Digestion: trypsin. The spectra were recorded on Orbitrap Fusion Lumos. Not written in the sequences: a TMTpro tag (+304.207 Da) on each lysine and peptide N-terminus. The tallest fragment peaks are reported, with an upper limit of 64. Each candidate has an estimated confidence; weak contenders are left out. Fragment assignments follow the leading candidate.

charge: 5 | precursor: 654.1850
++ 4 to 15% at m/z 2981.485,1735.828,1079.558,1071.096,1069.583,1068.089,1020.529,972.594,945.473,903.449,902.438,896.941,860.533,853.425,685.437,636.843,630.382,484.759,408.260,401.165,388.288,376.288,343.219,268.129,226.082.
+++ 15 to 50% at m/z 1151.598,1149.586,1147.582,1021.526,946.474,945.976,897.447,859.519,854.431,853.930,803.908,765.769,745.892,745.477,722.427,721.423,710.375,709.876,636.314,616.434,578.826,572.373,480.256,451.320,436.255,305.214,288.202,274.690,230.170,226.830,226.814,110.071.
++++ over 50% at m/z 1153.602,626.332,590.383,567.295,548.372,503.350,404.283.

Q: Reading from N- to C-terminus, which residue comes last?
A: Lysine (K).

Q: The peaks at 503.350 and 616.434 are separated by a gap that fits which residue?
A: The peaks are 113.084 apart, matching leucine or isoleucine (L/I) with residue mass 113.084.

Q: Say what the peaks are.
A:
110.071,Imm-H
274.690,y2^2+
305.214,cleaved tag
343.219,y3^2+
376.288,a1
404.283,b1
451.320,y1
503.350,b2
548.372,y2
616.434,b3
630.382,y11^3+
685.437,y3
745.477,b4
859.519,b5

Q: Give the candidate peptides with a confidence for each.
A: VVIENLPDGHKELIETSVHPK
Posterior probability: 99%

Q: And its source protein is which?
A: Glutamine--tRNA ligase (glnS, Q6MN89), residues 361 to 381.

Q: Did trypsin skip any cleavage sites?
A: Missed after K11; count 1.

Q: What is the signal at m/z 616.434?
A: The signal at m/z 616.434 corresponds to b3, namely the first 3 residues (VVI), charge 1+.

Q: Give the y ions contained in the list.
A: y1, y2, y3 and y11.